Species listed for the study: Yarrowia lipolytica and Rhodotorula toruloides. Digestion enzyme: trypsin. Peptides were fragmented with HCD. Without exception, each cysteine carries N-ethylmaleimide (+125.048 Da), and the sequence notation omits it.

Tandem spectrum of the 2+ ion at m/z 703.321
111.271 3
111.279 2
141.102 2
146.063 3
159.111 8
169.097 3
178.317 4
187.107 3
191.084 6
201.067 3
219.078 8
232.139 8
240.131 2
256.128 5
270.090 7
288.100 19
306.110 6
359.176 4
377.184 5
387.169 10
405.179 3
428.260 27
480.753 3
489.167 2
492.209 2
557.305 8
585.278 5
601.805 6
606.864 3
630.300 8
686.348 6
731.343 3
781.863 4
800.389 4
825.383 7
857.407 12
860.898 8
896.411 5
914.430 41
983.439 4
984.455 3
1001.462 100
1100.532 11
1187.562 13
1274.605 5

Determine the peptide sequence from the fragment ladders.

The neutral mass of the precursor (m/z 703.321, 2+) is 1404.627 Da.

y series, reading in from the C-terminus, initial value water plus a proton (19.018):
y2 232.139: +213.121 = a gap consistent with G + R, or N + V
y4 428.260: +196.121 = a gap consistent with P + V
y5 557.305: +129.045 = E
y6 686.348: +129.043 = E
y7 800.389: +114.041 = N
y8 857.407: +57.018 = G
y9 914.430: +57.023 = G
y10 1001.462: +87.032 = S
y11 1100.532: +99.070 = V
y12 1187.562: +87.030 = S
y13 1274.605: +87.043 = S
End of the y ladder to MH+: 131.03 = M

Beginning at a proton (1.007), read the b ions from the N-terminus:
b2 219.078: +218.071 = a gap consistent with A + M(+15.99), or M + S
b3 306.110: +87.032 = S
b4 405.179: +99.069 = V
b5 492.209: +87.030 = S

Together the steps give MSSVSGGNEE[gap 196.121][gap 213.121], with each open stretch written as its mass.

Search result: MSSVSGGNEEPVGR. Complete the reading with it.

196.121 Da is PV, whose residues add up to 196.121.
213.121 Da is GR, whose residues add up to 213.123.
Total: 1404.630 Da calculated, 1404.627 Da from the precursor.

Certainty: 0.99
Annotation: 159.111: internal SV-CO, 169.097: internal SV-H2O, 187.107: internal SV, 191.084: a(2), 201.067: b(2)-H2O, 219.078: b(2), 232.139: y(2), 288.100: b(3)-H2O, 306.110: b(3), 377.184: a(4), 387.169: b(4)-H2O, 405.179: b(4), 428.260: y(4), 492.209: b(5), 557.305: y(5), 585.278: y(12)-H2O²⁺, 686.348: y(6), 800.389: y(7), 857.407: y(8), 896.411: y(9)-H2O, 914.430: y(9), 983.439: y(10)-H2O, 1001.462: y(10), 1100.532: y(11), 1187.562: y(12), 1274.605: y(13)